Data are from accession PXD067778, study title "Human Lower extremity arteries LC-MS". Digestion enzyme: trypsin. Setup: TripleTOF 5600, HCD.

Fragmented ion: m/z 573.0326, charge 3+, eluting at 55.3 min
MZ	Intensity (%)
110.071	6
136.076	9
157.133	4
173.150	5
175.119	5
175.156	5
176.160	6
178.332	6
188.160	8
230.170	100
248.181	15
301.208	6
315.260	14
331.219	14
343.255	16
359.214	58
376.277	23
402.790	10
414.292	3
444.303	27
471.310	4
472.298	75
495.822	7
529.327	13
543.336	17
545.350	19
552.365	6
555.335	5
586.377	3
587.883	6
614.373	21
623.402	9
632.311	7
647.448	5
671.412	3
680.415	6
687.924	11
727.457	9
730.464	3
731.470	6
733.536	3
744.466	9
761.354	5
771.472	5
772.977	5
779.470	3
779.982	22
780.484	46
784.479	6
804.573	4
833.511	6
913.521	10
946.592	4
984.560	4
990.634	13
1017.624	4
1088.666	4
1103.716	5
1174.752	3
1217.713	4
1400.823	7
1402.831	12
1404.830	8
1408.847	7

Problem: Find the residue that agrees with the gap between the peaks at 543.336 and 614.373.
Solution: They sit 71.037 apart, and that matches alanine (A) (residue mass 71.037).

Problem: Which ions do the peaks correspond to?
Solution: y1+ +K[TMT6plex] 376.28; y2+ +K[TMT6plex] 733.54; y3+ +A 804.57; y3++ 402.79; y5+ +GE 990.63; y5++ 495.82; y6+ +L 1103.72; y6++ 552.37; y7+ +A 1174.75; y7++ 587.88; y8++ +A 623.40; y9++ +E 687.92; b1+ +[TMT6plex]-L 343.26; b2+ +E 472.30; b3+ +A 543.34; b4+ +A 614.37; b5+ +L 727.46; b6+ +G 784.48; b7+ +E 913.52; b8+ +A 984.56; b9++ +K[TMT6plex] 671.41; a1+ 315.26; a2+ 444.30; a4+ 586.38; whole tag 230.17

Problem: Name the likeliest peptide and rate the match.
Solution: [TMT6plex]-LEAALGEAK[TMT6plex]K[TMT6plex]
Confidence: almost certain